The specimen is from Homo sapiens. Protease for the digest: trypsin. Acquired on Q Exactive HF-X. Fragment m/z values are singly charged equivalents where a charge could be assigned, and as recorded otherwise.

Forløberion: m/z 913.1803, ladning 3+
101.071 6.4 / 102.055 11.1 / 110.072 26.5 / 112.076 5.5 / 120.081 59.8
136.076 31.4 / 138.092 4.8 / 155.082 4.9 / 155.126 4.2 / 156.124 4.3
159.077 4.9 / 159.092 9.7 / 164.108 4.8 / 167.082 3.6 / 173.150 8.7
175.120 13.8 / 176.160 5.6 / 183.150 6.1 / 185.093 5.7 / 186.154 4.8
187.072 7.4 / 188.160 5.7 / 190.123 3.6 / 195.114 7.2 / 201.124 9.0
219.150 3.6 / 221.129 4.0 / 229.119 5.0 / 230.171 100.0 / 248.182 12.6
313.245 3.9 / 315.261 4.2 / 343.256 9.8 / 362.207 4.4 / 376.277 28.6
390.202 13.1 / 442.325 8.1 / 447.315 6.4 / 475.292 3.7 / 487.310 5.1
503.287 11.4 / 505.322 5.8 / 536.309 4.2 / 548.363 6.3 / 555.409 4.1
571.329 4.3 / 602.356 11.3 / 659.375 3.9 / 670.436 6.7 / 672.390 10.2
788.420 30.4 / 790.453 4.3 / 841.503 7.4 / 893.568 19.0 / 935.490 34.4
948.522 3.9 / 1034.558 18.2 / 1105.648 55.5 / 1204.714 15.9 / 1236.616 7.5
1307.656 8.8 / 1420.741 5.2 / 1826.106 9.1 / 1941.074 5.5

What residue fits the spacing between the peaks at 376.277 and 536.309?
The gap amounts to 160.032; the matching residue is cysteine (C) with carbamidomethylation at residue mass 160.031.

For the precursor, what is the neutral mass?
2736.519 Da. Working: subtract the proton mass 1.00728 from the m/z, then multiply by 3.

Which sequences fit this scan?
[TMT6plex]-C[Carbamidomethyl]LVGEFVSDALLVPDK[TMT6plex]C[Carbamidomethyl]K[TMT6plex]
ID confidence: 99%
Other possibilities: none in contention

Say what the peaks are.
102.06 is E immonium; 120.08 is F immonium; 159.08 is internal GE-CO; 187.07 is internal GE; 230.17 is whole tag; 362.21 is a1; 376.28 is y1; 390.20 is b1; 475.29 is a2; 503.29 is b2; 536.31 is y2; 602.36 is b3; 659.38 is b4; 788.42 is b5; 893.57 is y3; 935.49 is b6; 1034.56 is b7; 1105.65 is y5; 1204.71 is y6; 1236.62 is b9; 1307.66 is b10; 1420.74 is b11

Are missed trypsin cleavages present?
After K16; 1 in total.

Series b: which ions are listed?
b1, b2, b3, b4, b5, b6, b7, b9, b10 and b11.

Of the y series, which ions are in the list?
y1, y2, y3, y5 and y6.

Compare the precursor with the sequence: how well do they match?
Expected m/z 913.1794; deviation +1.0 ppm.